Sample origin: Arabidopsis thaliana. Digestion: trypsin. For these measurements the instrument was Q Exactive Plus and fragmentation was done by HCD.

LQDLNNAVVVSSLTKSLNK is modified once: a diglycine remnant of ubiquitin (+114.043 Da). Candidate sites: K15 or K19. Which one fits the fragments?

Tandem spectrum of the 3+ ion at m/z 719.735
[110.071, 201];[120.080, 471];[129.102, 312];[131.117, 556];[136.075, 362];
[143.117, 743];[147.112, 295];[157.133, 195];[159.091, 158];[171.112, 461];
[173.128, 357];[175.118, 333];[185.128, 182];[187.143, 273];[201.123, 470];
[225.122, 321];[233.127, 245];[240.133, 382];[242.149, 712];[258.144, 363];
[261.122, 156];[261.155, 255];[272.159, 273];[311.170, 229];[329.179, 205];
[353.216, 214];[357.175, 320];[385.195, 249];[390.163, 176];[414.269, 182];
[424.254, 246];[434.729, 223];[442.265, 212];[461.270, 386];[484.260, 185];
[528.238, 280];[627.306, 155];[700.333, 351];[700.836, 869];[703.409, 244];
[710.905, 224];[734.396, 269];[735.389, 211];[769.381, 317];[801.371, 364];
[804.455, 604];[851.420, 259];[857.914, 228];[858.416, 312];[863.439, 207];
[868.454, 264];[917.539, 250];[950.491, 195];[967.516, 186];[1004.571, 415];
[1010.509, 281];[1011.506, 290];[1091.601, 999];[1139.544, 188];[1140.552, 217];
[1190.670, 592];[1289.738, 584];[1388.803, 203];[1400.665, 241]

LQDLNNAVVVSSLTK[+114.0429]SLNK, modified at K15. The signal assigned to y1 at 147.112 and y4 at 461.270 is compatible with K15 and not with K19.

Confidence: 0.99
Fragment ions:
147.112	y1
261.155	y2
461.270	y4
703.409	y5
804.455	y6
917.539	y7
1004.571	y8
1091.601	y9
1190.670	y10
1289.738	y11
1388.803	y12
242.149	b2
357.175	b3
769.381	b7
868.454	b8
967.516	b9
129.102	y1-H2O
225.122	b2-NH3
851.420	b8-NH3
950.491	b9-NH3
329.179	a3